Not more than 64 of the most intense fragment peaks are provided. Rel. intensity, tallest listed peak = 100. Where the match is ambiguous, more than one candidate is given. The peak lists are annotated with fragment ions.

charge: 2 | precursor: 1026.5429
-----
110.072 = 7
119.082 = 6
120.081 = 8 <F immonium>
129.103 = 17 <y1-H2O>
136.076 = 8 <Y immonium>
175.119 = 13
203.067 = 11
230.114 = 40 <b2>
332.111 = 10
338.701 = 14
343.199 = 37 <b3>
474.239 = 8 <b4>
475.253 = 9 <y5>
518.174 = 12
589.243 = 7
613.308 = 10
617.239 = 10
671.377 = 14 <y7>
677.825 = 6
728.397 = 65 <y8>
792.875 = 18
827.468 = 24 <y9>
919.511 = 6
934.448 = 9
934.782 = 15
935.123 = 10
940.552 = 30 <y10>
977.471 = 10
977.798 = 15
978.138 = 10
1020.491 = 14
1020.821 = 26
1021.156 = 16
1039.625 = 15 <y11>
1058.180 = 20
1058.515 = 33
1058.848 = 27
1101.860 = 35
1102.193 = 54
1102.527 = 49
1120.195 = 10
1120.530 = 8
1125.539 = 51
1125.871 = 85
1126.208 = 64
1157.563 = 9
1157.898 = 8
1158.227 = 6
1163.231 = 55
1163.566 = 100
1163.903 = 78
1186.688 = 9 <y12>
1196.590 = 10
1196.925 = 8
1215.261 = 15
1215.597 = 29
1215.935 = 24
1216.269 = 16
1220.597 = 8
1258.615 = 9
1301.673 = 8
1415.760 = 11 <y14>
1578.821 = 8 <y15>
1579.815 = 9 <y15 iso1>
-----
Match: TQLMYNDFVLVGPVADAAK, 90%
Mods: none
Chemical formula: C93H146N22O28S
From protein: ABC transporter, periplasmic substrate-binding protein (DVU_0745, Q72E34)
Protein positions: 98-116
Species: Nitratidesulfovibrio vulgaris

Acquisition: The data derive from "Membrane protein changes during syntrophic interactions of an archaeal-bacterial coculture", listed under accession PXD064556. Species listed for the study: Nitratidesulfovibrio vulgaris str. Hildenborough and Methanococcus maripaludis S2. Conditions of this sample: material: whole cells; medium: CCMA medium, anaerobic, 37 °C; time: stationary phase. Digestion enzyme: trypsin. Measured on Orbitrap Exploris 480 (HCD).